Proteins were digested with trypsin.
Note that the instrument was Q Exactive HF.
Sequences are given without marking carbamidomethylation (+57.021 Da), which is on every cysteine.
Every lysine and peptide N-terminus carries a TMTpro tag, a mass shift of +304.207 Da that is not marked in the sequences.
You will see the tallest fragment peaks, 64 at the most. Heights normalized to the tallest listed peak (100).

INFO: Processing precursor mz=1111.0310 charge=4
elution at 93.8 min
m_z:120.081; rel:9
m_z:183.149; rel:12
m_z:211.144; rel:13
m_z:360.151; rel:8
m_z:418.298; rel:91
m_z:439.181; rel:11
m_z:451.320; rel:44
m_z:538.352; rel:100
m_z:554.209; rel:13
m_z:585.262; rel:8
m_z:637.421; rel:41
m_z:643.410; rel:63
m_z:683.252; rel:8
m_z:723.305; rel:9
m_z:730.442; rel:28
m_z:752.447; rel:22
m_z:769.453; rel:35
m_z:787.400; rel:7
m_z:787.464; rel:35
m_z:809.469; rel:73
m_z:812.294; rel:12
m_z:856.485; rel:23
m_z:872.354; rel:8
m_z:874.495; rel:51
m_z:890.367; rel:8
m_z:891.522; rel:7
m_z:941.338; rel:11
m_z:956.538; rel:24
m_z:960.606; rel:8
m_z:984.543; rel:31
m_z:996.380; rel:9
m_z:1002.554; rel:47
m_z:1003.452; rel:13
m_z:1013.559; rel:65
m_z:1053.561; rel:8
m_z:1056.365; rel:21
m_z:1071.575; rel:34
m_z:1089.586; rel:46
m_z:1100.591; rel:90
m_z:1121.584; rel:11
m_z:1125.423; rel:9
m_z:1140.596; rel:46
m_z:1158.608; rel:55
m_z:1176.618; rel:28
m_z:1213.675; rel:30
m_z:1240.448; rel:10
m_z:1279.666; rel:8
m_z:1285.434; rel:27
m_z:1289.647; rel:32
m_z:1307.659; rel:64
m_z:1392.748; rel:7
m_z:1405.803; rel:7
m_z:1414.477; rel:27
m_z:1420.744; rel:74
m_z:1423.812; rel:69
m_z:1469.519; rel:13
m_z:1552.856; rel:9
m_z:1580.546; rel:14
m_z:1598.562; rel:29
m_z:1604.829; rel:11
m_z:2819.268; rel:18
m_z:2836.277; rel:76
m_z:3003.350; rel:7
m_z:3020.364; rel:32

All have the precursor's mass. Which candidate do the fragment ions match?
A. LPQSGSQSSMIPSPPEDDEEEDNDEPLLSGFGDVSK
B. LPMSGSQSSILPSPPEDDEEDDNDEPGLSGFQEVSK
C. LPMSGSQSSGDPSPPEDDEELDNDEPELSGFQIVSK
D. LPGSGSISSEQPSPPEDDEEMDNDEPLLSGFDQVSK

Candidate A, LPQSGSQSSMIPSPPEDDEEEDNDEPLLSGFGDVSK. Series b and y, matched ions: 22 for A, 4 for B, 4 for C and 4 for D.

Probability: 0.99
Ions assigned: 120.081 is imm. F, 183.149 is int(IP-CO), 211.144 is int(IP), 360.151 is int(QSGS), 418.298 is b1, 439.181 is int(PPED), 451.320 is y1, 538.352 is y2, 554.209 is int(PPEDD), 585.262 is int(PQSGSQ), 637.421 is y3, 643.410 is b3, 683.252 is int(PPEDDE), 730.442 is b4, 752.447 is y4, 769.453 is b5-H2O, 787.464 is b5, 809.469 is y5, 856.485 is b6-H2O, 874.495 is b6, 956.538 is y6, 984.543 is b7-H2O, 1002.554 is b7, 1013.559 is y7, 1071.575 is b8-H2O, 1089.586 is b8, 1100.591 is y8, 1158.608 is b9-H2O, 1176.618 is b9, 1213.675 is y9, 1279.666 is a10, 1289.647 is b10-H2O, 1307.659 is b10, 1392.748 is a11, 1405.803 is y11-H2O, 1420.744 is b11, 1423.812 is y11, 1552.856 is y12, 1604.829 is b13, 2819.268 is y23-H2O, 3003.350 is y25-H2O